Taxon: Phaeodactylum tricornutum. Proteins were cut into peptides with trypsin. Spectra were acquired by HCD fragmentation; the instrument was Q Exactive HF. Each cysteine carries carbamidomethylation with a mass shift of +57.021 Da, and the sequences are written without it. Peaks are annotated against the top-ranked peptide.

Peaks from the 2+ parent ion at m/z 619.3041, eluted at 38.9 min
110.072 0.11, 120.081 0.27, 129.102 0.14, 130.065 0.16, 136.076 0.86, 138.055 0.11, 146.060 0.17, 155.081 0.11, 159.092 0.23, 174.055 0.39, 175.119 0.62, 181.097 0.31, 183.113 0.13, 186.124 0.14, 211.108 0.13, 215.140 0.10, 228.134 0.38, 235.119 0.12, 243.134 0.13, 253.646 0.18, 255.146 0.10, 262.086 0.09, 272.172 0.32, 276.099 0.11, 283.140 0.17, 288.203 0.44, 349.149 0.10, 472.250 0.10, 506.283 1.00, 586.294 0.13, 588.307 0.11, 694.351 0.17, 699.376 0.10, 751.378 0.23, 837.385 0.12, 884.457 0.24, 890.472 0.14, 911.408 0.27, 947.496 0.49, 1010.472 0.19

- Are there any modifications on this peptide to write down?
  No modification to report.

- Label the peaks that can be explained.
  136.076 imm Y | 175.119 y1 | 211.108 b2-NH3 | 228.134 b2 | 588.307 y5 | 751.378 y6 | 911.408 y7 | 1010.472 y8

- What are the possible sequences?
  LNVCYNAIDR, 0.98
Likely interfering peptide: YQGPVNEYIR (2+, m/z 619.81): 288.203 y2 | 349.149 b3 | 694.351 y5 | 890.472 y7 | 947.496 y8